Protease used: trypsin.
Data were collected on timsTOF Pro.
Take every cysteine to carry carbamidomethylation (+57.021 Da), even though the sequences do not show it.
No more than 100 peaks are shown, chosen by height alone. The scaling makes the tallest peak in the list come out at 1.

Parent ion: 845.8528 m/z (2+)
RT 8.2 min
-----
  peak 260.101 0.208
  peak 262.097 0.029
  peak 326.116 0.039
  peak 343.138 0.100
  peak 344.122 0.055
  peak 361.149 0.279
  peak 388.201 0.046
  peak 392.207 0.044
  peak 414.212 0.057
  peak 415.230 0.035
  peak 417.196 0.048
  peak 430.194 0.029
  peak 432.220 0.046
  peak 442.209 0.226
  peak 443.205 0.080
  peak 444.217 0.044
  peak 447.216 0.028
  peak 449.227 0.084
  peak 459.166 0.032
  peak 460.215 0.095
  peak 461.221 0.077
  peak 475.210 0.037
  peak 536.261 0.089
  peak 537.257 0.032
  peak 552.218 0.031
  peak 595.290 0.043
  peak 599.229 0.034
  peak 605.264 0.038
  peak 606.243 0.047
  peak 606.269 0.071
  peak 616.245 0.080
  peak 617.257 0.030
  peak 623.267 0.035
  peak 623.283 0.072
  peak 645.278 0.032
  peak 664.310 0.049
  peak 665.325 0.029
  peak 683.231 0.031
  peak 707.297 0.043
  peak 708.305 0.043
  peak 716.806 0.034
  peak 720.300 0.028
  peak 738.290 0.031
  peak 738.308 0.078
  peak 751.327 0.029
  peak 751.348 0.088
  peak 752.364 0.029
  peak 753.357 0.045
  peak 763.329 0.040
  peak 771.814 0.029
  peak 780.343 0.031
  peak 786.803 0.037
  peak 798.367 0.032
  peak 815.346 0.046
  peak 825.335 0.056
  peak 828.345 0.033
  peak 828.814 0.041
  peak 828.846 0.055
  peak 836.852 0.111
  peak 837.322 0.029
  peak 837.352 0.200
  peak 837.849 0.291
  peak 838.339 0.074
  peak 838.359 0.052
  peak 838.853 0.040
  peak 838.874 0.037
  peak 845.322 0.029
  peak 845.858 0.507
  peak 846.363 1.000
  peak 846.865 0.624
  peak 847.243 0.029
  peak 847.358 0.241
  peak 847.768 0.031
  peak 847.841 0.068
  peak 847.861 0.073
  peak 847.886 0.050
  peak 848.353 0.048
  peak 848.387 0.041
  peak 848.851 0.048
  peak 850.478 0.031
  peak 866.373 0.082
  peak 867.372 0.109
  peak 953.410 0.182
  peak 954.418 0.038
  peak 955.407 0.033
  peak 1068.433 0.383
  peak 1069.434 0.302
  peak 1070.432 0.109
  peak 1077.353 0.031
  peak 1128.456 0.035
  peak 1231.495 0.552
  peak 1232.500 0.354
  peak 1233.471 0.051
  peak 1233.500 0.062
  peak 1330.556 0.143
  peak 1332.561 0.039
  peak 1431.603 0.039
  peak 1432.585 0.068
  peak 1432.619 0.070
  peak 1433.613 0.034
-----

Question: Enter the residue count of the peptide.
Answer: The peptide is 16 residues long.

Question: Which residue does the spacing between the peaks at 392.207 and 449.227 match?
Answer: The distance between the peaks is 57.020, which fits the residue mass of glycine (G), 57.021.

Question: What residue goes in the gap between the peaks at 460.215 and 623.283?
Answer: The gap equals 163.068 and corresponds to tyrosine (Y), which has a residue mass of 163.063.

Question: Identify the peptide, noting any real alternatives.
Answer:
- MQTVYDSDSQSGSSAK (99%)

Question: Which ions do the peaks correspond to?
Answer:
260.101 → b2
343.138 → b3-18
344.122 → b3-17
361.149 → b3
392.207 → y4
432.220 → a4
442.209 → b4-18
449.227 → y5
460.215 → b4
536.261 → y6
605.264 → b5-18
606.243 → b5-17
616.245 → y12^2+
623.283 → b5
664.310 → y7
707.297 → y14-18^2+
720.300 → b6-18
738.308 → b6
751.348 → y8
771.814 → y15-17^2+
780.343 → y15^2+
825.335 → b7
836.852 → parent-18^2+
837.352 → parent-17^2+
837.849 → parent-17^2+ iso1
845.858 → parent^2+
846.363 → parent^2+ iso1
846.865 → parent^2+ iso2
866.373 → y9
953.410 → y10
954.418 → y10 iso1
1068.433 → y11
1069.434 → y11 iso1
1070.432 → y11 iso2
1231.495 → y12
1232.500 → y12 iso1
1233.500 → y12 iso2
1330.556 → y13
1431.603 → y14

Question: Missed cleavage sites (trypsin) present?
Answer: Count: 0.

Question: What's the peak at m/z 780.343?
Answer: m/z 780.343 = y15^2+; the last 15 residues (QTVYDSDSQSGSSAK), charge 2+.

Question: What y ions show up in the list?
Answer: y4, y5, y6, y7, y8, y9, y10, y11, y12, y13, y14 and y15.

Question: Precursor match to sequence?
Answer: The calculated m/z equals 845.8649; accordingly, the error equals -14.3 ppm.